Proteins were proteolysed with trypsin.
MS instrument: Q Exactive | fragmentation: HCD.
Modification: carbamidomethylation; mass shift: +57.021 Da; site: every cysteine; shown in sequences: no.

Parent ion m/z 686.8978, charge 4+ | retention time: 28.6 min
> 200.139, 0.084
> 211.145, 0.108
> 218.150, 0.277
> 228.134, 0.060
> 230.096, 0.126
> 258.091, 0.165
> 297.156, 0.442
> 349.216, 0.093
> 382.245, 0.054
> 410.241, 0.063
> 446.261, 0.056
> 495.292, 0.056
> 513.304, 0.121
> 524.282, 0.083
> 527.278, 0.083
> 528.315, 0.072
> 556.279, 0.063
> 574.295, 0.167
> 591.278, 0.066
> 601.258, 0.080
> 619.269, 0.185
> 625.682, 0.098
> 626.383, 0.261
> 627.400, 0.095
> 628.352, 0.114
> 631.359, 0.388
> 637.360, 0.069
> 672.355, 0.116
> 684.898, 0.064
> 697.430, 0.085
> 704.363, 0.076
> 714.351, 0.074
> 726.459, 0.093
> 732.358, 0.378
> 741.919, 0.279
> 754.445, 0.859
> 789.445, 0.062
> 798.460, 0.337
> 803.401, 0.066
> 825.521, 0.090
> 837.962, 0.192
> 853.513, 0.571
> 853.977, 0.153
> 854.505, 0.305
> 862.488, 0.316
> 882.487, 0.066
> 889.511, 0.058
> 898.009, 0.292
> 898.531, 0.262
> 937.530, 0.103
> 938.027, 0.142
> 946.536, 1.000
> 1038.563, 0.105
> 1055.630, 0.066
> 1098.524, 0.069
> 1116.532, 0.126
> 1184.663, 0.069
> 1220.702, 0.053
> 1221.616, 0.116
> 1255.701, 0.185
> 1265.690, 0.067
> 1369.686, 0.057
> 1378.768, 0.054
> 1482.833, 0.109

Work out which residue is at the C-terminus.
Lysine, i.e. K.

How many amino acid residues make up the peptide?
Length: 26 residues.

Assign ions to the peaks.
{"218.150": "y2+", "446.261": "y4+", "672.355": "y6+", "1055.630": "y9+", "528.315": "y9++", "1184.663": "y10+", "1255.701": "y11+", "628.352": "y11++", "684.898": "y12++", "1482.833": "y13+", "741.919": "y13++", "798.460": "y14++", "862.488": "y15++", "898.009": "y16++", "946.536": "y17++", "631.359": "y17+++", "513.304": "b5+", "626.383": "b6+", "697.430": "b7+", "349.216": "b7++", "754.445": "b8+", "853.513": "b9+", "200.139": "y2-H2O+", "853.977": "y15-NH3++", "937.530": "y17-H2O++", "938.027": "y17-NH3++", "211.145": "b2-NH3+", "495.292": "b5-H2O+", "825.521": "a9+", "228.134": "IN internal", "297.156": "PAQ internal", "410.241": "PAQI internal", "524.282": "PAQIN internal"}

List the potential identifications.
KVVADIAGVPAQINIAEVRKPELDAK 0.99

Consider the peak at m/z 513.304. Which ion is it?
m/z 513.304 is identified as b5+, representing the first 5 residues (KVVAD), charge 1+.

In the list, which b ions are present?
b5, b6, b7, b8 and b9.

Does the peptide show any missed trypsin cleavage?
2, after K1 and R19.